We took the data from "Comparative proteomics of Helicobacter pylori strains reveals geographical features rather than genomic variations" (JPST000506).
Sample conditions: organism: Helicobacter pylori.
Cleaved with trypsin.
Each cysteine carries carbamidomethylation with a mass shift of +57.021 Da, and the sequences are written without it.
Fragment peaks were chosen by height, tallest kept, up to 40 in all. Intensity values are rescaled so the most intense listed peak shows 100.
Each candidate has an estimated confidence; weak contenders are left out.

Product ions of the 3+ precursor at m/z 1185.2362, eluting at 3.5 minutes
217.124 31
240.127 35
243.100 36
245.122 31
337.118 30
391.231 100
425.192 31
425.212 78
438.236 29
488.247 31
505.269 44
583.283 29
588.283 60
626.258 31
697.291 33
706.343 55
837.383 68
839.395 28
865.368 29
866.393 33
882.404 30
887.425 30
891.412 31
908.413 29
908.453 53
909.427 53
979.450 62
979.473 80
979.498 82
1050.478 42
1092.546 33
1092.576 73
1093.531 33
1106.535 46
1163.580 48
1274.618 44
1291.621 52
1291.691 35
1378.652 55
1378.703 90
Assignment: NAPAAGQYNYQINQEQASNLSQALAAMSNNPFK - fairly high
Chemical formula: C152H233N45O52S; Monoisotopic mass: 3552.6692 Da; Mass error: +4.9 ppm; Bonds covered: 12 of 32; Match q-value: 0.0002; Order taken from the database: N1-A5, G6-Y10, Q11-I12, N13-L20, S21-Q22, S28-N29, P31-K33
Ion assignments: y3 = 391.23, b5 = 425.21, y4-NH3 = 488.25, y4 = 505.27, y6 = 706.34, y7 = 837.38, y8-NH3 = 891.41, y8 = 908.41, y9 = 979.47, b10 = 1050.48, y10 = 1092.55, y11 = 1163.58, y12-NH3 = 1274.62, b12 = 1291.62, y13 = 1378.70